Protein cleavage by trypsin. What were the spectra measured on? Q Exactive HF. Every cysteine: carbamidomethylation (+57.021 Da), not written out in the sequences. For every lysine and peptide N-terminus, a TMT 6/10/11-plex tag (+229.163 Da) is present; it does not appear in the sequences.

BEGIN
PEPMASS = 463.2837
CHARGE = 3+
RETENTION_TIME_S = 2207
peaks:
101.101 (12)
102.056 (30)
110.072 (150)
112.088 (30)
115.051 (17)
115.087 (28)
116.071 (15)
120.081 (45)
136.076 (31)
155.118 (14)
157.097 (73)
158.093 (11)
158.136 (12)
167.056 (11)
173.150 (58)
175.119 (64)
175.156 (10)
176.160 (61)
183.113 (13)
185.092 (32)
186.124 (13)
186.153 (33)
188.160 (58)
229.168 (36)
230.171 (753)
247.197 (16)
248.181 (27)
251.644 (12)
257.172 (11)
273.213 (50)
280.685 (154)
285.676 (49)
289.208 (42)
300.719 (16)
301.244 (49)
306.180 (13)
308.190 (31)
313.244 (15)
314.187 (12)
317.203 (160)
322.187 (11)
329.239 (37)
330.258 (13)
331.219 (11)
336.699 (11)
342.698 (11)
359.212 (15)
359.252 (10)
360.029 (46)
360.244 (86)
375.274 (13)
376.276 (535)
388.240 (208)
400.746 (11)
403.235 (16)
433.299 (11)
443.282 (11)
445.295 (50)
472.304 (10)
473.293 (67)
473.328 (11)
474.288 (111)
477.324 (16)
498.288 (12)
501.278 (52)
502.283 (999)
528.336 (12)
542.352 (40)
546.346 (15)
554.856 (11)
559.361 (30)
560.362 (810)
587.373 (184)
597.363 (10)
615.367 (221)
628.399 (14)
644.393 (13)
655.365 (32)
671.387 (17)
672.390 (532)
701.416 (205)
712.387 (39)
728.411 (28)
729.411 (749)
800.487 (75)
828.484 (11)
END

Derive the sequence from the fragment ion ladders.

The precursor ion (m/z 463.2837, charge 3+) has a neutral mass of 1386.829 Da.

Here is the b series, read from the N-terminus and starting from a proton (1.007):
b1 317.203: +316.196 = S with the terminal +229.16
b2 388.240: +71.037 = A
b3 502.283: +114.043 = N
b4 615.367: +113.084 = L/I
b5 672.390: +57.023 = G
b6 729.411: +57.021 = G
b7 828.484: +99.073 = V
Subtract the last b ion from the whole peptide (MH+, less water): 541.34 = an unread stretch

Reading, N- to C-terminus: SANLGGV(541.34 Da) (unresolved stretches are given as masses). Each L may be isoleucine.

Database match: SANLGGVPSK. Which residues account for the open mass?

541.34: PSK[+229.1629], 541.343 by calculation
The whole peptide comes to 1386.824 Da, against 1386.829 measured.

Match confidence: confident
Matched peaks: 115.051 internal GG, 157.097 internal GV, 185.092 internal PS, 230.171 cleaved tag, 280.685 y(3)++, 289.208 a(1), 317.203 b(1), 359.252 y(1)-NH3, 360.244 a(2), 376.276 y(1), 388.240 b(2), 445.295 y(2)-H2O, 474.288 a(3), 502.283 b(3), 542.352 y(3)-H2O, 560.362 y(3), 587.373 a(4), 597.363 b(4)-H2O, 615.367 b(4), 644.393 a(5), 655.365 b(5)-NH3, 672.390 b(5), 701.416 a(6), 712.387 b(6)-NH3, 729.411 b(6), 800.487 a(7), 828.484 b(7)